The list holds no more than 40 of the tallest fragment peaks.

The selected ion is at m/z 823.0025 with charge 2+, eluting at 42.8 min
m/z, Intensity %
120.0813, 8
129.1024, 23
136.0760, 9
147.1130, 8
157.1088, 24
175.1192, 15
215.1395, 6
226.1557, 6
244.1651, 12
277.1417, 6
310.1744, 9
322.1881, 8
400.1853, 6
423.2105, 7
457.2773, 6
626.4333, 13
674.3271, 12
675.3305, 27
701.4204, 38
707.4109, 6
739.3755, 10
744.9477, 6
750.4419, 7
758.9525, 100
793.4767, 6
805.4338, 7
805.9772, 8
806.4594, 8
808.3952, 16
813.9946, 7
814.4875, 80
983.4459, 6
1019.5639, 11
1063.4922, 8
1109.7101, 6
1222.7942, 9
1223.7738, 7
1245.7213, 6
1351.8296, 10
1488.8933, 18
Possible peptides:
1. RHEILQLELLRPK | 0.99
Modifications: none
Molecular formula: C74H129N23O19
Error: +4.2 ppm
Matched intensity: 46%
Residues whose order the peaks leave open: L5-E8
Annotated peaks: 147.1130 [y1]; 244.1651 [y2]; 626.4333 [y5]; 1109.7101 [y9]; 1222.7942 [y10]; 1351.8296 [y11]; 1488.8933 [y12]; 744.9477 [y12 2+]; 423.2105 [b3]; 1019.5639 [b8]; 1245.7213 [b10]; 701.4204 [b11 2+]; 129.1024 [y1-H2O]; 226.1557 [y2-H2O]; 277.1417 [b2-NH3]; 813.9946 [prec-H2O 2+]; 814.4875 [prec-NH3 2+]

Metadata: The sample material stems from Streptomyces peucetius subsp. caesius. Peptides were generated by digestion with trypsin. Data were collected with HCD fragmentation on Q Exactive HF.